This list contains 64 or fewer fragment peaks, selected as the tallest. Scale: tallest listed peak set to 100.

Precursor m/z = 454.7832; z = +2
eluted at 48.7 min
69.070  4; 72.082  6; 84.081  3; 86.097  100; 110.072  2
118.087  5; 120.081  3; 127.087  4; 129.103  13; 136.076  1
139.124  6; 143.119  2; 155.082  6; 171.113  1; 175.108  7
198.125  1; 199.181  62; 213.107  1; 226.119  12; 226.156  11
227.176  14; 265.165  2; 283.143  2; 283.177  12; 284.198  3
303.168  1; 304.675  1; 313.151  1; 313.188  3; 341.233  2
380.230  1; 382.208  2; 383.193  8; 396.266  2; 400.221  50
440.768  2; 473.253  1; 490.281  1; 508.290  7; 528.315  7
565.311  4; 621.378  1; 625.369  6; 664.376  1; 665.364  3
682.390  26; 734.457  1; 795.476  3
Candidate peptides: {"ILGPKPQGV": "99%"}
PTMs: none | Elemental formula: C42H73N11O11 | Calculated mass: 907.5491 Da | Share of listed intensity explained: 88% | Cleavages seen: 8 of 8 | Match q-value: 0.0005 | From protein: Major facilitator superfamily domain-containing protein 8 (MFSD8, Q8NHS3) | Observed mass: 907.552 Da | Order taken from the database: none
Assignments:
* 72.082 = immonium V
* 84.081 = immonium K-NH3
* 86.097 = immonium L/I
* 118.087 = y1
* 127.087 = internal-GP-CO
* 143.119 = internal-LG-CO
* 155.082 = internal-GP
* 171.113 = internal-LG
* 175.108 = y2
* 198.125 = internal-PQ-CO
* 199.181 = a2
* 226.119 = internal-PQ
* 226.156 = internal-PK
* 227.176 = b2
* 283.143 = internal-PQG
* 283.177 = internal-GPK
* 284.198 = b3
* 303.168 = y3
* 304.675 = y6-NH3 2+
* 313.188 = y6 2+
* 380.230 = internal-GPKP
* 382.208 = y4-H2O
* 383.193 = y4-NH3
* 400.221 = y4
* 508.290 = internal-PKPQG
* 528.315 = y5
* 625.369 = y6
* 665.364 = y7-NH3
* 682.390 = y7
* 734.457 = b7
* 795.476 = y8

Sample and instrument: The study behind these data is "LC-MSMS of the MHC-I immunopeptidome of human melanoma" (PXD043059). Origin (species): Homo sapiens. The sample: extract: MHC class I immunoprecipitated peptides. Protease: none. These spectra were measured on orbitrap.